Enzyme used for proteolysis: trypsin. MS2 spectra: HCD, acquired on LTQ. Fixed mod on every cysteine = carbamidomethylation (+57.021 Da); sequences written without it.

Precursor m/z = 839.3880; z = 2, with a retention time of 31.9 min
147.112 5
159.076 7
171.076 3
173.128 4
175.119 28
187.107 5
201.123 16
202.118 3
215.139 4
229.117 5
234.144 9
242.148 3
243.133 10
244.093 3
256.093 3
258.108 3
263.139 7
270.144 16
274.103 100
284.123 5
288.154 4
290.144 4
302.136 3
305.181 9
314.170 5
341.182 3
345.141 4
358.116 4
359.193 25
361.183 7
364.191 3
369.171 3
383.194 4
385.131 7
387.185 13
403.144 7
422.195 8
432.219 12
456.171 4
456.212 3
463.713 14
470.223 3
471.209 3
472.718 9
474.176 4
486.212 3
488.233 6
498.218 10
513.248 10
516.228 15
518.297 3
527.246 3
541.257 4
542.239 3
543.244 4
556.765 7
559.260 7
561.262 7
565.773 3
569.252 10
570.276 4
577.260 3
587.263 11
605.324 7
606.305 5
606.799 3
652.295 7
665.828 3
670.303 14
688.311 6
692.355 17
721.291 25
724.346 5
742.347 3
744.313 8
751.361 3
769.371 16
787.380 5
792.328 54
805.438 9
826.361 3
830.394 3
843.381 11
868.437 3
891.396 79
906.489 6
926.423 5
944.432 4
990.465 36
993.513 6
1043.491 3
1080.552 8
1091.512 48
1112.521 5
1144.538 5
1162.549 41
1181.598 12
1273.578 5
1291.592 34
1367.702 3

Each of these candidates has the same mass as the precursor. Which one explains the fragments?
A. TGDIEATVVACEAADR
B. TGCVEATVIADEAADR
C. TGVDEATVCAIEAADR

Choose A, TGDIEATVVACEAADR. For the b and y ions, the match counts are 19 for A, 6 for B and 6 for C.

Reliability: 99%
Peak assignments: 159.08 b2 | 173.13 internal-TV-CO | 175.12 y1 | 201.12 internal-TV | 215.14 internal-IE-CO | 229.12 internal-DI | 243.13 internal-IE | 256.09 b3-H2O | 258.11 internal-AAD | 274.10 b3 | 284.12 internal-EAT-H2O | 290.14 y2 | 302.14 internal-EAT | 314.17 internal-IEA | 359.19 a4 | 361.18 y3 | 387.19 b4 | 432.22 y4 | 488.23 a5 | 498.22 b5-H2O | 516.23 b5 | 561.26 y5 | 569.25 b6-H2O | 587.26 b6 | 670.30 b7-H2O | 688.31 b7 | 721.29 y6 | 769.37 b8-H2O | 787.38 b8 | 792.33 y7 | 868.44 b9-H2O | 891.40 y8 | 990.47 y9 | 1091.51 y10 | 1144.54 y11-H2O | 1162.55 y11 | 1273.58 y12-H2O | 1291.59 y12